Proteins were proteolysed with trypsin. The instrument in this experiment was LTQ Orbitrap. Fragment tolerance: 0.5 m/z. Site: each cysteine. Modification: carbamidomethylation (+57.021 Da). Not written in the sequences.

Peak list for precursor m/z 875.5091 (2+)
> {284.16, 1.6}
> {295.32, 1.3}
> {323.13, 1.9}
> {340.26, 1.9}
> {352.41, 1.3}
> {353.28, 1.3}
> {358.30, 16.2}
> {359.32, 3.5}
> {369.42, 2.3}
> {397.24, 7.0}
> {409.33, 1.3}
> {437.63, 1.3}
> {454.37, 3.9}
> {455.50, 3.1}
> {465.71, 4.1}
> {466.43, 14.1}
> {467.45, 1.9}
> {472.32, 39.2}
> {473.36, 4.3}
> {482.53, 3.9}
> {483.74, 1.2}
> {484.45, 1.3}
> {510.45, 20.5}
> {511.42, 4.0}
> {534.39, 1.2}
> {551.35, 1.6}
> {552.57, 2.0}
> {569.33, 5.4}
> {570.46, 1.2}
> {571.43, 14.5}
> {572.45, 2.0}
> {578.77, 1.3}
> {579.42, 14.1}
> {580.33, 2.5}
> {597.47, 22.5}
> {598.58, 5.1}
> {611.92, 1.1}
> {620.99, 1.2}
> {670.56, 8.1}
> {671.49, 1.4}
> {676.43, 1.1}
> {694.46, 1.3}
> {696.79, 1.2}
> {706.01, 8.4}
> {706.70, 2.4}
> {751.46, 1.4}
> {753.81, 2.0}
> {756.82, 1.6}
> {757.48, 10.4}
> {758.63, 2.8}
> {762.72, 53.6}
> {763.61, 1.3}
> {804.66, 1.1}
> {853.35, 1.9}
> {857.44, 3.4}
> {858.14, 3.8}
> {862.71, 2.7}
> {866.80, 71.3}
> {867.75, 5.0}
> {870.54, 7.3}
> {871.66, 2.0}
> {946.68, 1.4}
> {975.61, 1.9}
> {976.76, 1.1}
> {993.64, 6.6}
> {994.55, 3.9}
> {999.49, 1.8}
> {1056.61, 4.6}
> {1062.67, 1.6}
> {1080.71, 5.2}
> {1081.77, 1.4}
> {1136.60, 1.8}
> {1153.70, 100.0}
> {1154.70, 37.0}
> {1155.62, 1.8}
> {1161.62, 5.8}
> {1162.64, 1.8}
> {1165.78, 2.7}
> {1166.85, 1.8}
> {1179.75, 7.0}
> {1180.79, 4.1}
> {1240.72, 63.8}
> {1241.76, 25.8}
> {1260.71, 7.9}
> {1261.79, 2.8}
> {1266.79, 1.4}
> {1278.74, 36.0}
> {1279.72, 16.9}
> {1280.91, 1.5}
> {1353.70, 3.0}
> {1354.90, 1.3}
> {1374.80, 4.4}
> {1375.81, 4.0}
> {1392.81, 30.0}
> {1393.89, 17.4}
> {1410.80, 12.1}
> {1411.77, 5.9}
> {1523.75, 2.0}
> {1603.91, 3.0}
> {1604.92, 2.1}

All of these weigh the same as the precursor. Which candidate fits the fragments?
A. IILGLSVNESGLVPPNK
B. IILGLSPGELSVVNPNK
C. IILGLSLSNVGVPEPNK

B, IILGLSPGELSVVNPNK. b and y ions matched: 17 for A, 28 for B and 16 for C.

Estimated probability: 0.99
Ions assigned:
* 358.30 = y3+
* 359.32 = y3+ isotope
* 369.42 = a4+
* 397.24 = b4+
* 454.37 = y4-H2O+
* 472.32 = y4+
* 473.36 = y4+ isotope
* 482.53 = a5+
* 510.45 = b5+
* 511.42 = b5+ isotope
* 571.43 = y5+
* 572.45 = y5+ isotope
* 579.42 = b6-H2O+
* 580.33 = b6-H2O+ isotope
* 597.47 = b6+
* 598.58 = b6+ isotope
* 670.56 = y6+
* 671.49 = y6+ isotope
* 706.01 = y14++
* 757.48 = y7+
* 758.63 = y7+ isotope
* 762.72 = y15++
* 862.71 = b9-H2O+
* 866.80 = prec-H2O++
* 870.54 = y8+
* 871.66 = y8+ isotope
* 993.64 = b10+
* 994.55 = b10+ isotope
* 1056.61 = y10+
* 1080.71 = b11+
* 1081.77 = b11+ isotope
* 1153.70 = y11+
* 1154.70 = y11+ isotope
* 1179.75 = b12+
* 1180.79 = b12+ isotope
* 1240.72 = y12+
* 1241.76 = y12+ isotope
* 1278.74 = b13+
* 1279.72 = b13+ isotope
* 1353.70 = y13+
* 1354.90 = y13+ isotope
* 1374.80 = b14-H2O+
* 1392.81 = b14+
* 1393.89 = b14+ isotope
* 1410.80 = y14+
* 1411.77 = y14+ isotope
* 1603.91 = b16+
* 1604.92 = b16+ isotope